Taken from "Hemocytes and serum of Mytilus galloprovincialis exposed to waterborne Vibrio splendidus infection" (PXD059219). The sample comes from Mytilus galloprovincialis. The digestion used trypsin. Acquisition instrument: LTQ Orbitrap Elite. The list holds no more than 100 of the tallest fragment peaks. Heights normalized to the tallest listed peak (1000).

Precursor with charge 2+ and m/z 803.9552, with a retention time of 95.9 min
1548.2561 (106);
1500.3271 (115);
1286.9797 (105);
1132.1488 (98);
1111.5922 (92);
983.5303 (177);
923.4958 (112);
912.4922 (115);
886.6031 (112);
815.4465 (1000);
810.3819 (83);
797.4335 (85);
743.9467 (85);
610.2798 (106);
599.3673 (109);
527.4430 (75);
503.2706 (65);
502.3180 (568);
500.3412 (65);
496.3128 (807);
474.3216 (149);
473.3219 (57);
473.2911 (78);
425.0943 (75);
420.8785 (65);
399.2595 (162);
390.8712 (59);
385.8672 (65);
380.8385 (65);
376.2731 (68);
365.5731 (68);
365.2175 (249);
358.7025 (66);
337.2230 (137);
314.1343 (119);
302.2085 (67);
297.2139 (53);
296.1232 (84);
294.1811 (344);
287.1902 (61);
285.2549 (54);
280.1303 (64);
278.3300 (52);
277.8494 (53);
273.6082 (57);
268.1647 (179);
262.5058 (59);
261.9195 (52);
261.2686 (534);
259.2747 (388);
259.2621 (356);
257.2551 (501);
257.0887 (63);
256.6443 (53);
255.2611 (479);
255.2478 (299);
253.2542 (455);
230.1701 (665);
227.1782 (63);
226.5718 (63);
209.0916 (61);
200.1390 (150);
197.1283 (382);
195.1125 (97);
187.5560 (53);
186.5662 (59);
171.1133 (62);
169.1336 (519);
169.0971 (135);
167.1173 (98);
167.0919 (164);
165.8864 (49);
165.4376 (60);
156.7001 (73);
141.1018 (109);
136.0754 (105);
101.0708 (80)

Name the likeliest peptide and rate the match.
GSK(tmt)PTDPAQPPVAL (confidence 99%)

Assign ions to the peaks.
101.0708,imm. Q
230.1701,whole tag
268.1647,int PVA
294.1811,int PPV
296.1232,int PTD-H2O
302.2085,y(3)
314.1343,int PTD
365.2175,int PPVA
399.2595,y(4)
474.3216,a(3)
496.3128,y(5)
502.3180,b(3)
599.3673,b(4)
610.2798,int PTDPAQ
797.4335,b(6)-H2O
815.4465,b(6)
912.4922,b(7)
983.5303,b(8)
1111.5922,b(9)

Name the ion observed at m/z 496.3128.
The peak at m/z 496.3128 belongs to y(5), i.e. the last 5 residues (PPVAL), charge 1+.